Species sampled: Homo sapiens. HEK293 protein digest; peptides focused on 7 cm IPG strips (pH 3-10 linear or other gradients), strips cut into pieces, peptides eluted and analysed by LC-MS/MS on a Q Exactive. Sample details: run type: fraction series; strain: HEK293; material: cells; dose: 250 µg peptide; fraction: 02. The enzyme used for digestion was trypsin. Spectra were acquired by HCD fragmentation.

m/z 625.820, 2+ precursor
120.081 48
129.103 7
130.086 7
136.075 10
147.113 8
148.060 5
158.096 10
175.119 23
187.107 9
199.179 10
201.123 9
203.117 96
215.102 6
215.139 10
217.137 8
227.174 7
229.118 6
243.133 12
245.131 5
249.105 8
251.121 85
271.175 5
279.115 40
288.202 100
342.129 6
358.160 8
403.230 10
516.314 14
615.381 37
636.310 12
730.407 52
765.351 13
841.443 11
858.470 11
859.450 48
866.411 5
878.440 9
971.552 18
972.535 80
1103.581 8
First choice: FMLQ(deam)DVLDLR [tentative, 45%] / FMLQ(deam)DVIDLR [tentative, 45%]
These differ only by I and L, which have the same mass.
Observed mass: 1249.625 Da
Assigned peaks, assuming the first: [(175.12, "y1"), (288.20, "y2"), (403.23, "y3"), (516.31, "y4"), (615.38, "y5"), (730.41, "y6"), (859.45, "y7"), (972.54, "y8"), (1103.58, "y9"), (279.12, "b2"), (271.18, "y2-NH3"), (841.44, "y7-H2O"), (251.12, "a2"), (187.11, "internal-DV-CO"), (201.12, "internal-LD-CO"), (215.10, "internal-DV"), (215.14, "internal-LQ(deam)-CO"), (217.14, "internal-ML-CO"), (229.12, "internal-LD"), (243.13, "internal-LQ(deam)"), (245.13, "internal-ML"), (358.16, "internal-LQ(deam)D"), (120.08, "immonium F")]